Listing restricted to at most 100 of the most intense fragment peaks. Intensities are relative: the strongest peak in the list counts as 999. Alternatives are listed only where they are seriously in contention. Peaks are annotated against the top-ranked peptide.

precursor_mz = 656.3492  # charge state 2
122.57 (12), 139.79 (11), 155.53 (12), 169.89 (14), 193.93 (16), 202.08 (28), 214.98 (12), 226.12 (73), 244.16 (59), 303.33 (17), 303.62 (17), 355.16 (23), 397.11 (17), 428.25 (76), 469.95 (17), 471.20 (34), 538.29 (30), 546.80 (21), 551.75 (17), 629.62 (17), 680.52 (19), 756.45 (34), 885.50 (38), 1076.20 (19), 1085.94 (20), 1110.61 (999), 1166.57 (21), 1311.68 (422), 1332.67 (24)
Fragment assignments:
y2 244.16
y4 428.25
y7 756.45
y8 885.50
y10 1110.61
b2 202.08
y10-H2O++ 546.80
p 1311.68
int. PQ 226.12
int. PQE 355.16
Sequence: SNPQEVTKPSPK
How sure: 0.90
Alternative assignments: none close
Modified residues: none
Molecular formula: C56H94N16O20
Calculated monoisotopic mass: 1310.6830 Da
Explained intensity: 84%
Cleavages seen: 5 of 11
Protein: SH3 domain-containing protein 1 (SH3P1, Q9C865)
Species: Arabidopsis thaliana
Observed mass: 1310.684 Da
Order not fixed by the main ion series: S1-N2, P3-Q4, V6-K8, P9-S10, P11-K12

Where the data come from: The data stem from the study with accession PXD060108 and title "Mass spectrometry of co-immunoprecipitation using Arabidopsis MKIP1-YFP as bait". The sample originates from Arabidopsis thaliana. Sample conditions: strain: Col-0; extract: anti-YFP co-immunoprecipitate. Digest: trypsin. Mass spectrometer used: Q Exactive. These are deconvoluted peaks, so an ion of higher charge, the precursor included, can appear at its 1+ m/z.